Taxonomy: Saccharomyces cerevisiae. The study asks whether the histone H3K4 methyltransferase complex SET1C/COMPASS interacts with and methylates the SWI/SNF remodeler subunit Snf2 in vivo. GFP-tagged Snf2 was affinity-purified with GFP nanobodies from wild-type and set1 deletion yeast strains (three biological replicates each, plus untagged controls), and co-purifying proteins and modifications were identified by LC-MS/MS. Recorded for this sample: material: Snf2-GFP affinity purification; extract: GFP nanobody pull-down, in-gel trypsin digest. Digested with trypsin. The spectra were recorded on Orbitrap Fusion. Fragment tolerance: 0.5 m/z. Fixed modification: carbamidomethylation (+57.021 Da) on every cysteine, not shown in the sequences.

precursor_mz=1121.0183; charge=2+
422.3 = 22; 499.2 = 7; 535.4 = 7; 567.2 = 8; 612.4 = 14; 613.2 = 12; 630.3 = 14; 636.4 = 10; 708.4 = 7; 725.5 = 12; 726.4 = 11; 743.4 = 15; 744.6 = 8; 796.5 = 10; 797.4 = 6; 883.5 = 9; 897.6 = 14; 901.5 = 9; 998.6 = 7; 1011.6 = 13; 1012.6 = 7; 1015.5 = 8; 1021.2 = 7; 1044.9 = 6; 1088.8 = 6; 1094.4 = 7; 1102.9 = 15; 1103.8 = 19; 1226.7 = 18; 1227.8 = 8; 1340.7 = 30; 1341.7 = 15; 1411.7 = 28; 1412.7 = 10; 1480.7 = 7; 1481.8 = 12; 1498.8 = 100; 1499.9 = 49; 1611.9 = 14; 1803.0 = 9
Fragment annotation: 1498.8 y14 | 1499.9 y14 isotope | 1340.7 y12 | 1411.7 y13 | 422.3 y4 | 1226.7 y11 | 743.4 b7 | 1341.7 y12 isotope | 630.3 b6 | 1611.9 y15 | 897.6 y8 | 612.4 b6-18 | 1011.6 y9 | 725.5 b7-18 | 1481.8 y14-17 | 636.4 y6 | 796.5 y7 | 1412.7 y13 isotope | 901.5 b9 | 883.5 b9-18 | 1227.8 y11 isotope | 1015.5 b10 | 744.6 b7 isotope | 1480.7 y14-18 | 1012.6 y9 isotope | 535.4 y5 | 998.6 b10-17 | 1021.2 y19^2+ | 797.4 y7 isotope
Leading candidate: ISN[Deamidated]ANEISANTNNTCTISTSK - 65%; alternatively ISNAN[Deamidated]EISANTNNTCTISTSK - 30%
Localization is not certain.
Protein: SWI/SNF global transcription activator complex subunit SWP82 (SWP82, P43554)
Location: 249-269
Species: Saccharomyces cerevisiae
Neutral mass: 2240.022 Da